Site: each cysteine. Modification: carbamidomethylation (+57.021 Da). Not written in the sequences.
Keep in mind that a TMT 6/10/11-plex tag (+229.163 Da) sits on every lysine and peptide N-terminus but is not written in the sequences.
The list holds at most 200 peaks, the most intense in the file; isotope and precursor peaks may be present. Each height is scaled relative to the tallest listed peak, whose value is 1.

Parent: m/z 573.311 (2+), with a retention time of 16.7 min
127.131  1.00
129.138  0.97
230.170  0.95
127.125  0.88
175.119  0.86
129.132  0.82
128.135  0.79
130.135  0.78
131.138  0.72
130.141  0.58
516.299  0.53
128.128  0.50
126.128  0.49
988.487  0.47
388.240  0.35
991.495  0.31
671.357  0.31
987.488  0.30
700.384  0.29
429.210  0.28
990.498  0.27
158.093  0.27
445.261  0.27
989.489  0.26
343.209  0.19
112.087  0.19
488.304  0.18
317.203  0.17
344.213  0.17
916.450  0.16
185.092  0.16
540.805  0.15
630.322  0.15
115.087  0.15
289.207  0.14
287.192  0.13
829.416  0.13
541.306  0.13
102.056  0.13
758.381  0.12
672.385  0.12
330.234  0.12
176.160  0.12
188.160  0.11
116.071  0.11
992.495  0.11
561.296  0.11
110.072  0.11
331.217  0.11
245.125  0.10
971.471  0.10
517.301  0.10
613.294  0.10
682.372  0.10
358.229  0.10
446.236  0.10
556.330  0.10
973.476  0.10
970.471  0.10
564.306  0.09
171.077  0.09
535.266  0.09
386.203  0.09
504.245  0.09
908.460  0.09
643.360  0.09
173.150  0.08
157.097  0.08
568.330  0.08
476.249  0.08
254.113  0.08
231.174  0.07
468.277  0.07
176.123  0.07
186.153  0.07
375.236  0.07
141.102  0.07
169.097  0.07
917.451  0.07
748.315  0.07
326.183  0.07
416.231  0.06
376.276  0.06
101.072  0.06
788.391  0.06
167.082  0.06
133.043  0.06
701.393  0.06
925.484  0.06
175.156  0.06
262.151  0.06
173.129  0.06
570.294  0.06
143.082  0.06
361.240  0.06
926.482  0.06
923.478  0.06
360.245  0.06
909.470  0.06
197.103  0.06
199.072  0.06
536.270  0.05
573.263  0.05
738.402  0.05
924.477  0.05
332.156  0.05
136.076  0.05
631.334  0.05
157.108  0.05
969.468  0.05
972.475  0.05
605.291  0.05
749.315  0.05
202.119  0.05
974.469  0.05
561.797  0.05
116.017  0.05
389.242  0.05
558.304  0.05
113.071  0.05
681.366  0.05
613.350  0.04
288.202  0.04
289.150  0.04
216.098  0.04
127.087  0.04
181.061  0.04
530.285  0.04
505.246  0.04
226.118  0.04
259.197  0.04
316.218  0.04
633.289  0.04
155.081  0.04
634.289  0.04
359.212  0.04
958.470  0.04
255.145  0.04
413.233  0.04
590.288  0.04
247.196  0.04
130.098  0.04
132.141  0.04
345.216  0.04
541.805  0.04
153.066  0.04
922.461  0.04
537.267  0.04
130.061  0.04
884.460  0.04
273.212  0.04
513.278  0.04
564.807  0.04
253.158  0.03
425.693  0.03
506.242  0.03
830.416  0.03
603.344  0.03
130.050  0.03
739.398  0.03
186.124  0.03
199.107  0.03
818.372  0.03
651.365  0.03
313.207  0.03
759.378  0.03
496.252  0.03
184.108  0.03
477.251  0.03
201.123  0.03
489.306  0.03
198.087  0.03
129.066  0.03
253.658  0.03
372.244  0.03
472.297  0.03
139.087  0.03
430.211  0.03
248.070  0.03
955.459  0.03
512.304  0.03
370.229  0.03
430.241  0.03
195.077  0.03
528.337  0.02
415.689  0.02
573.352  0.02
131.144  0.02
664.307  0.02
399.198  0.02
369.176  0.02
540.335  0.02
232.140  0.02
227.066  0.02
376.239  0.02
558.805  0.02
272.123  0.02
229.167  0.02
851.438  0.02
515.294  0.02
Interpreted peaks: y1 +R (175.12); y2 +S (262.15); y4 +PS (446.24); y6 +PS (630.32); y8 +GA (758.38); y9 +A (829.42); b1 +S (317.20); b2 +A (388.24); b3 +G (445.26); b4 +A (516.30); b5 +P (613.35); b6 +S (700.38); y1-H2O (157.11); y1-NH3 (158.09); y2-NH3 (245.13); y3-NH3 (332.16); y4-NH3 (429.21); y6-NH3 (613.29); b2-H2O (370.23); b6-H2O (682.37); a1 (289.21); a2 (360.25); a4 (488.30); a6 (672.39); parent-H2O(2+) (564.31); internal-GAP (226.12); internal-SPS-H2O (254.11); internal-SPS (272.12); internal-PSPS (369.18); R-NH3 immonium (112.09); intact tag (230.17); tag reporter (126.13); tag reporter (127.13); tag reporter (127.13); tag reporter (128.13); tag reporter (128.14); tag reporter (129.13); tag reporter (129.14); tag reporter (130.14); tag reporter (130.14); tag reporter (131.14); tag reporter (131.14); tag reporter M+1 (132.14); y1 M+1 (176.12); intact tag M+1 (231.17); b2 M+1 (389.24); y4-NH3 M+1 (430.21); a4 M+1 (489.31); b4 M+1 (517.30); parent-H2O(2+) M+1 (564.81); b6 M+1 (701.39); y8 M+1 (759.38); y9 M+1 (830.42)
Putative peptide: SAGAPSPSSR - confident, 99%
Modifications: only the fixed ones
Monoisotopic mass: 1144.6039 Da
Matched intensity: 58%
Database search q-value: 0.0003
Protein match: Drebrin-like protein (Dbnl, Q62418)
Measured neutral mass: 1144.607 Da
Order not shown by the fragments: P7-S8

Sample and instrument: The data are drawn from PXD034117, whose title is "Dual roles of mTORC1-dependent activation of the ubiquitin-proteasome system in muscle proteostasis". The sample was sourced from Mus musculus. Experimental condition: material: skeletal muscle. Cleavage enzyme: trypsin. Tandem mass spectra were obtained on Q Exactive HF.